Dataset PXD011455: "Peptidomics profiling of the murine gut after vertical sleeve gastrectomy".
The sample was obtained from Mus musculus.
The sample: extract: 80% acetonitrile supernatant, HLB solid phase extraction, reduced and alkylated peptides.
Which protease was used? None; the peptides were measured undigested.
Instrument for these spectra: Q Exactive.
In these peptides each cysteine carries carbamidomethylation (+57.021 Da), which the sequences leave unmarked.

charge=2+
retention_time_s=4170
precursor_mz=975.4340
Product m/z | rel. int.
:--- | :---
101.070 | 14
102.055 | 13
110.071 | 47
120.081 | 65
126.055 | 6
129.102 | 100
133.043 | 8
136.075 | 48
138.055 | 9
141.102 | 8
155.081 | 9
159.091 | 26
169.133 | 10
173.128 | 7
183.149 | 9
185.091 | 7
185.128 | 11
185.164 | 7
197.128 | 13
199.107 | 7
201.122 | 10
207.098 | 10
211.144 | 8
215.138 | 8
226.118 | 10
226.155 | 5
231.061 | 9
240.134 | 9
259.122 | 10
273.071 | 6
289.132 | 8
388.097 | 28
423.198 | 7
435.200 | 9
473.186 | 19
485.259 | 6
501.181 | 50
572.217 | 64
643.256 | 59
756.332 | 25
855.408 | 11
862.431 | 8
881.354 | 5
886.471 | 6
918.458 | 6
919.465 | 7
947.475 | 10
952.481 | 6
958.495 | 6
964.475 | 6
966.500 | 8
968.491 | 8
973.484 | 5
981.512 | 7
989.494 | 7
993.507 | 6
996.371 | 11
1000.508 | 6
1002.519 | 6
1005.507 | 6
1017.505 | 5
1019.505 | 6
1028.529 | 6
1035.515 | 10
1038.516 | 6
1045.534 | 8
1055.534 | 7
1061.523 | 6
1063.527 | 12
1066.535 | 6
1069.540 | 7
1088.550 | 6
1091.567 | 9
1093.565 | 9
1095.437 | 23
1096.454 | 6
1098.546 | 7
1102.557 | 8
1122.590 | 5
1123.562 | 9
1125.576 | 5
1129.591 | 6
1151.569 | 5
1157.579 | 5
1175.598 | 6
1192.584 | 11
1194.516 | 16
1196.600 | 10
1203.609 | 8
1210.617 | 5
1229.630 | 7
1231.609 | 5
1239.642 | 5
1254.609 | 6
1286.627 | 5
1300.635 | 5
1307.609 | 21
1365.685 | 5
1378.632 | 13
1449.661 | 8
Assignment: (ac)-DDDIAALVVDNGSGMCKAG (prob. 99%)
PTMs: acetylation on the N-terminus; Error: +1.4 ppm; Matched intensity: 30%; Backbone bonds with an ion: 10 of 18; Source protein: Actin, cytoplasmic 1 (Actb, P60710); Protein positions: 2-20; Order taken from the database: D1-D2, N11-M15, C16-G19
Fragment matches: 133.043: Imm-C(cam), 273.071: b2, 388.097: b3, 435.200: y4, 473.186: a4, 501.181: b4, 572.217: b5, 643.256: b6, 756.332: b7, 855.408: b8, 881.354: y9, 996.371: y10, 1095.437: y11, 1194.516: y12, 1307.609: y13, 1378.632: y14, 1449.661: y15